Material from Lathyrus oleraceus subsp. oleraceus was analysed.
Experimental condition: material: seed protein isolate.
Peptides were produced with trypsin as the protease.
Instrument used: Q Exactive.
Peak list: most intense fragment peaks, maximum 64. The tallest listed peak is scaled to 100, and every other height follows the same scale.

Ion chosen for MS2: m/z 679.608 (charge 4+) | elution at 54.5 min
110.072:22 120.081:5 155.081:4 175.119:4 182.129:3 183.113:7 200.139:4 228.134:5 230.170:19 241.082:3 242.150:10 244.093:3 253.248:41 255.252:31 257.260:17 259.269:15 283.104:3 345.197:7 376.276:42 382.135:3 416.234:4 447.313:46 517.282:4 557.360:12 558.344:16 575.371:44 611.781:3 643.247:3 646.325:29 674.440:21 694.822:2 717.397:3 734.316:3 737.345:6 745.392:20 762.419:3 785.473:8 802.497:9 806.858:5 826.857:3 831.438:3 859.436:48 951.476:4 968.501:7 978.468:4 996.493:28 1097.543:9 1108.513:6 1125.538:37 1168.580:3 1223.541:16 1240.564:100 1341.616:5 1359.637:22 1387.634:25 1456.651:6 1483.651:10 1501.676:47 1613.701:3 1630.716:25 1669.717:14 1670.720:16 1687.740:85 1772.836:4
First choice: (+229.16)-DATEVNHEDFNEGIIQVQAK(+229.16) (confidence 99%)
Modified residues: a TMT 6/10/11-plex tag on the N-terminus and a TMT 6/10/11-plex tag on K20 | Share of listed intensity explained: 82% | Observed mass: 2714.403 Da | Residues whose order the peaks leave open: none
Explained peaks: imm H = 110.072, imm F = 120.081, internal-QV-CO = 200.139, internal-QV = 228.134, cleaved tag = 230.170, internal-IQ = 242.150, internal-NE = 244.093, b(1) = 345.197, y(1) = 376.276, internal-HED = 382.135, b(2) = 416.234, y(2) = 447.313, b(3) = 517.282, y(3)-H2O = 557.360, y(3)-NH3 = 558.344, y(3) = 575.371, b(9)-H2O²⁺ = 611.781, b(4) = 646.325, y(4) = 674.440, a(5) = 717.397, b(5) = 745.392, y(5)-NH3 = 785.473, y(5) = 802.497, b(12)-H2O²⁺ = 806.858, a(6) = 831.438, b(6) = 859.436, a(7) = 968.501, b(7) = 996.493, a(8) = 1097.543, b(8)-NH3 = 1108.513, b(8) = 1125.538, b(9)-NH3 = 1223.541, b(9) = 1240.564, a(10) = 1359.637, b(10) = 1387.634, b(11) = 1501.676, b(12)-NH3 = 1613.701, b(12) = 1630.716, b(13)-H2O = 1669.717, b(13)-NH3 = 1670.720, b(13) = 1687.740